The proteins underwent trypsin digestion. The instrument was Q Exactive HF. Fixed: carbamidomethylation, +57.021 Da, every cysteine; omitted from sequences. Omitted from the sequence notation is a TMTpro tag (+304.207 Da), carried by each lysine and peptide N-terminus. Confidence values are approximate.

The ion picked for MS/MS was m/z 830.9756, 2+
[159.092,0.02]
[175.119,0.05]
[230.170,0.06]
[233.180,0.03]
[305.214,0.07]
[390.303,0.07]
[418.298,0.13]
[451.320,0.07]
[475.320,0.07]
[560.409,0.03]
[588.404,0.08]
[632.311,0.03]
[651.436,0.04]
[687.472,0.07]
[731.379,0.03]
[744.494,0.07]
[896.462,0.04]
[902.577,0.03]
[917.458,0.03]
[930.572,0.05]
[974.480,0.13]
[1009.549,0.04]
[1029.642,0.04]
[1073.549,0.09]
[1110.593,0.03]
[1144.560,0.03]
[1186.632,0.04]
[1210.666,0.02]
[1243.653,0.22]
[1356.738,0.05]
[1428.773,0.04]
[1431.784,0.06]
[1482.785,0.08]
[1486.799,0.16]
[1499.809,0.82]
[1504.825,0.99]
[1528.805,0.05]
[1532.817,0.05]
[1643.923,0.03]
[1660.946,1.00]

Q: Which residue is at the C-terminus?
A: R (arginine).

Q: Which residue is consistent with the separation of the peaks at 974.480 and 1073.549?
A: Between the peaks lies a gap of 99.069, matching valine (V), for which the residue mass is 99.068.

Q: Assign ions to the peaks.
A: 175.119: y1 +R, 632.311: y5, 731.379: y6 +V, 917.458: y7 +W, 974.480: y8 +G, 1073.549: y9 +V, 1186.632: y10 +L, 1243.653: y11 +G, 418.298: b1 +L, 475.320: b2 +G, 588.404: b3 +L, 687.472: b4 +V, 744.494: b5 +G, 930.572: b6 +W, 1029.642: b7 +V, 390.303: a1, 560.409: a3, 902.577: a6, 1660.946: parent, 159.092: imm. W, 305.214: intact tag

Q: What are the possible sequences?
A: LGLVGWVQNTNR - almost certain